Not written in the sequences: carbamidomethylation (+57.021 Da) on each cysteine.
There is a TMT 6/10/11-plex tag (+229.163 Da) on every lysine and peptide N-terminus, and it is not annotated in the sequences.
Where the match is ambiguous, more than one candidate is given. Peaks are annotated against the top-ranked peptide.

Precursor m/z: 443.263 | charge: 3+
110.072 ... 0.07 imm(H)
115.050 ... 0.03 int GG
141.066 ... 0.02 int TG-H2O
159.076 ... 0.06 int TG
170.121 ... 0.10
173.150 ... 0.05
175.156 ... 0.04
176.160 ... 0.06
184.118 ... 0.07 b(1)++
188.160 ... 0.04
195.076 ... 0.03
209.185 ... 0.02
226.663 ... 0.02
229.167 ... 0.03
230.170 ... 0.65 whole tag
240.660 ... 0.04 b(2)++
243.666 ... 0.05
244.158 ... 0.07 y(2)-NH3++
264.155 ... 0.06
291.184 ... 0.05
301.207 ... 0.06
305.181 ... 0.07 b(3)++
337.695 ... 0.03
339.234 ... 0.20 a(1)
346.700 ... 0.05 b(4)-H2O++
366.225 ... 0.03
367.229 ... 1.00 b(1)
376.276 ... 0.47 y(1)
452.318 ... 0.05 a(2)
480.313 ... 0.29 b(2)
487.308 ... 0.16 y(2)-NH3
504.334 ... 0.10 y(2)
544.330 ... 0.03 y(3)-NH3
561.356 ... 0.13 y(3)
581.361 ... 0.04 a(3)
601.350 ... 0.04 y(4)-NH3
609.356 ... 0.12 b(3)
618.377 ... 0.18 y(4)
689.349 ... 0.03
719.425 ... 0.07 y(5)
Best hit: HLETGGQK
Reliability: confident
Mods: only the fixed ones
Molecular formula: C52[13C]8H100N14[15N]2O17
Matched intensity: 85%
Cleavages seen: 7 of 7
Neutral mass: 1326.767 Da

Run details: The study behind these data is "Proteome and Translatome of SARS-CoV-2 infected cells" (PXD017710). Taxon: Homo sapiens. Sample conditions: run type: fraction series; material: cells; fraction: 4. The enzyme used for digestion was trypsin. These are HCD spectra acquired on Q Exactive HF.